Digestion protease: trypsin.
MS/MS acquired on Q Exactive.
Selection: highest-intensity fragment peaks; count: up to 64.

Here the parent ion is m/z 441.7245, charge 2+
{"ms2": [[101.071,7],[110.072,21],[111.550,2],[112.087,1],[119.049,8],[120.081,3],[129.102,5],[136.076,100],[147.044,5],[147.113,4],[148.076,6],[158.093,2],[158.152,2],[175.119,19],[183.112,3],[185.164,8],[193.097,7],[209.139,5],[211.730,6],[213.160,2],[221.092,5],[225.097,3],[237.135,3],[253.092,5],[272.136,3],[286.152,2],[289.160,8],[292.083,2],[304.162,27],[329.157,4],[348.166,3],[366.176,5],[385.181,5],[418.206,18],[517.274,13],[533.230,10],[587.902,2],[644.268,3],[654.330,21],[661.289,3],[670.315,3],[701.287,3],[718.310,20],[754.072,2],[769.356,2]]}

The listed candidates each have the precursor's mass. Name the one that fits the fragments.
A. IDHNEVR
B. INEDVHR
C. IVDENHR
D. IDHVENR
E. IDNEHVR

The answer is D. Matched b and y ion counts: 6 for A, 3 for B, 4 for C, 8 for D and 4 for E.

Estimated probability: 99%
Interpreted peaks:
110.072,immonium H
112.087,immonium R-NH3
158.093,y1-NH3
175.119,y1
272.136,y2-NH3
289.160,y2
348.166,b3-H2O
366.176,b3
385.181,y6(2+)
418.206,y3
517.274,y4
654.330,y5
769.356,y6